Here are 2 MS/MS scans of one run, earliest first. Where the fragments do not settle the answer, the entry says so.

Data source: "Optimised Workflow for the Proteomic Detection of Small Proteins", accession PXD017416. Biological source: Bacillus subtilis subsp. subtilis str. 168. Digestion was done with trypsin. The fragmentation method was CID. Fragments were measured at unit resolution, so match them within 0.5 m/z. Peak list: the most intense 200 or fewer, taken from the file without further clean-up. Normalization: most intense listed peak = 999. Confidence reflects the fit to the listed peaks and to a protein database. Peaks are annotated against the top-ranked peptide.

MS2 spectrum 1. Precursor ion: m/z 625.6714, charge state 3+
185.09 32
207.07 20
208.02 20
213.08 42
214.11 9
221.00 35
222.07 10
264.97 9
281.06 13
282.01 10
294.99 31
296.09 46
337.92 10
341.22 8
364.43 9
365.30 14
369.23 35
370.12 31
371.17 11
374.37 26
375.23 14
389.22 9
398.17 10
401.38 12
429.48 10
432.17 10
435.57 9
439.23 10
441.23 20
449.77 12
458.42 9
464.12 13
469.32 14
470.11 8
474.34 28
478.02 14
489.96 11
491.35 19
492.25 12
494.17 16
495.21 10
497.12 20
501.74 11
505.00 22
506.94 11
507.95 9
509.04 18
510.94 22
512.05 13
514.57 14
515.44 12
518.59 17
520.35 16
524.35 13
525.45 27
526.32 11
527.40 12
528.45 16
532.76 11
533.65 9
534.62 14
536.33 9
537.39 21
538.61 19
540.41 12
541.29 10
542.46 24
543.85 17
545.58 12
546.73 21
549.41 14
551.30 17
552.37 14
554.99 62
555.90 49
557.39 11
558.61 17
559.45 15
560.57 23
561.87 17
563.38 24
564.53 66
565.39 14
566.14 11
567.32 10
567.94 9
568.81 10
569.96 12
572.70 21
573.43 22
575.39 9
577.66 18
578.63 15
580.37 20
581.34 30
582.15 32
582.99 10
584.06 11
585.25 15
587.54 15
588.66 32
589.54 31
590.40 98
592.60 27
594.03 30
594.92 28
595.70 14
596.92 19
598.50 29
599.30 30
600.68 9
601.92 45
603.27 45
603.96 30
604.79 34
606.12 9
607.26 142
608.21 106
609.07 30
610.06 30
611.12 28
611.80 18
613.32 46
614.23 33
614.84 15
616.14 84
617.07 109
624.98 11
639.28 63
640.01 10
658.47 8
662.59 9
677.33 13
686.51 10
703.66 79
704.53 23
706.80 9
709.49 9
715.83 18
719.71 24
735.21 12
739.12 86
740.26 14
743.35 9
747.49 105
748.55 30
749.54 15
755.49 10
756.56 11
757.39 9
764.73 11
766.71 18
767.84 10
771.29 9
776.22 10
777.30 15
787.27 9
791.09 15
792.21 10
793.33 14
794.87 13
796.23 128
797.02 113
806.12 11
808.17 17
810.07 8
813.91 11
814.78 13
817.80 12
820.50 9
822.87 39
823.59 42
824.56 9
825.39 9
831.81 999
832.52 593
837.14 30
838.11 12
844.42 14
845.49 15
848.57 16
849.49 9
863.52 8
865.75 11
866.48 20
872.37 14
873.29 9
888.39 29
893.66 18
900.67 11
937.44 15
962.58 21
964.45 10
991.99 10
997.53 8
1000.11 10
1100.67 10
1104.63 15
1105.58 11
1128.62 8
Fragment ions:
| m/z | ion |
|---|---|
| 563.38 | y5 |
| 747.49 | y7 +PS |
| 739.12 | y14(2+) |
| 796.23 | y15(2+) +N |
| 831.81 | y16(2+) +A |
| 213.08 | b2 +VI |
| 598.50 | b6 |
| 613.32 | b12(2+) |
| 581.34 | b6-NH3 |
| 185.09 | a2 |
| 748.55 | y7 13C |
Sequence: VIANAEGN[Deamidated]RTTPSVVAFK
Reliability: uncertain, 60%
Not ruled out: VIAN[Deamidated]AEGNRTTPSVVAFK (outside chance, 35%)
Same sequence; the site is what is uncertain.

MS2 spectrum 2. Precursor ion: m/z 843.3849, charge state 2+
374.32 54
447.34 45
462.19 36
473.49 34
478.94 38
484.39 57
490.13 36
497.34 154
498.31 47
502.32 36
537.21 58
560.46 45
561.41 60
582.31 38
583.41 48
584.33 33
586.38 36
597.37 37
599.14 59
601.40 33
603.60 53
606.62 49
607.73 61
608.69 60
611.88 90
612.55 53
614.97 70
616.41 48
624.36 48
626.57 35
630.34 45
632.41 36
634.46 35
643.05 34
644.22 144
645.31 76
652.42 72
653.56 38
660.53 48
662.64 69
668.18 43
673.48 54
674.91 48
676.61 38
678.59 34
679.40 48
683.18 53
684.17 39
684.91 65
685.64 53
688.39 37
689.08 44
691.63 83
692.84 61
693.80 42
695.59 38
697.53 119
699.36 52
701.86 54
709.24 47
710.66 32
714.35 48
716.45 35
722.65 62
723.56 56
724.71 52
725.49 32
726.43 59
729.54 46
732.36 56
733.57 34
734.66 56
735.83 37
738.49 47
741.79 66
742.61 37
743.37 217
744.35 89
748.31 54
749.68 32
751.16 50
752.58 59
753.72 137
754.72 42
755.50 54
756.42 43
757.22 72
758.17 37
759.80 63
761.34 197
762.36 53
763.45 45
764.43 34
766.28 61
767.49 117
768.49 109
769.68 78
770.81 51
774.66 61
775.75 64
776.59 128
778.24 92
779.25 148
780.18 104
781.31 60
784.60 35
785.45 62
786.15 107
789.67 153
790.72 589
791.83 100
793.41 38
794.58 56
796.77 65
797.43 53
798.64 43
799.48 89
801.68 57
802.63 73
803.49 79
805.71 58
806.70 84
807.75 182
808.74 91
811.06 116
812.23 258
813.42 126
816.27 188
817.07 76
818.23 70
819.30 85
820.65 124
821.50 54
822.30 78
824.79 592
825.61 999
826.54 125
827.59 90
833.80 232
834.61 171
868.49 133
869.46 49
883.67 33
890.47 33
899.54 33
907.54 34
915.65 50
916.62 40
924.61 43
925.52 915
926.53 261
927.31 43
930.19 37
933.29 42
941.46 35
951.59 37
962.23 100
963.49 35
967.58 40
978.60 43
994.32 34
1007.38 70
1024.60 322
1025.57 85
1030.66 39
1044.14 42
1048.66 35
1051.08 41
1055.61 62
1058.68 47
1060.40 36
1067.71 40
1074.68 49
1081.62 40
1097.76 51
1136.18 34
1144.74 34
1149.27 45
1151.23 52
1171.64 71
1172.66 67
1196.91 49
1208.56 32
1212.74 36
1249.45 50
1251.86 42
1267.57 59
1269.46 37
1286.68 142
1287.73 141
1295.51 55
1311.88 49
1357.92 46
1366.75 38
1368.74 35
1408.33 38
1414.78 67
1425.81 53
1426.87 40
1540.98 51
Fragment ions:
| m/z | ion |
|---|---|
| 374.32 | y3 +INK |
| 652.42 | y5 +DY |
| 868.49 | y7 +DT |
| 925.52 | y8 +G |
| 1024.60 | y9 +V |
| 1171.64 | y10 +F |
| 1286.68 | y11 +D |
| 1414.78 | y13 +GA |
| 761.34 | b8 |
| 907.54 | y8-H2O |
| 497.34 | b6-H2O |
| 644.22 | y11(2+) or b7-H2O |
| 743.37 | b8-H2O or y14(2+) |
| 498.31 | b6-H2O 13C |
| 653.56 | y5 13C |
| 762.36 | b8 13C |
| 869.46 | y7 13C |
| 926.53 | y8 13C |
| 1025.57 | y9 13C |
| 1287.73 | y11 13C |
Sequence: EAAGADFVGDTDYINK
Reliability: secure, 99%